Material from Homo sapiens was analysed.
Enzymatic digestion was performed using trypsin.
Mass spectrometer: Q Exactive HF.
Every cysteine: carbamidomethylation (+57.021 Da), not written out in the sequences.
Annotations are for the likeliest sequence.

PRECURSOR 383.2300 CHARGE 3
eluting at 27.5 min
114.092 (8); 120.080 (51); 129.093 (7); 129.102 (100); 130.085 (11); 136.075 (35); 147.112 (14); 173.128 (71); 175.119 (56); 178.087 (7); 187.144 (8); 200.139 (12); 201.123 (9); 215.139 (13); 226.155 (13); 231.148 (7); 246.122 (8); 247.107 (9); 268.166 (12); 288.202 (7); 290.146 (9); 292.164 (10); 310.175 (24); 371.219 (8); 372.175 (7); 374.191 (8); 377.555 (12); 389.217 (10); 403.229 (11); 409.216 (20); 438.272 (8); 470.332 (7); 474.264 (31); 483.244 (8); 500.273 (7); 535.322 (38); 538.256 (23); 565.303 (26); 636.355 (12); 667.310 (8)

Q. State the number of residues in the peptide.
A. Residues: 9.

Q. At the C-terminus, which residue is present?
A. Lysine, symbol K.

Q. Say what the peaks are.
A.
147.112	y1 +K
310.175	y2 +Y
438.272	y3 +K
535.322	y4 +P
268.166	y4++
500.273	b4
129.102	y1-H2O
130.085	y1-NH3
292.164	y2-H2O
483.244	b4-NH3
377.555	prec-NH3+++
372.175	internal-LEE
389.217	internal-PKY
136.075	Y immonium

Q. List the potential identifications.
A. KLEEIPKYK 99%

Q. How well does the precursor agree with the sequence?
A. We calculate m/z 383.2289, so the error is +2.9 ppm.

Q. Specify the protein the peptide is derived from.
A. 26S proteasome non-ATPase regulatory subunit 12 (PSMD12, O00232), residues 295 to 303.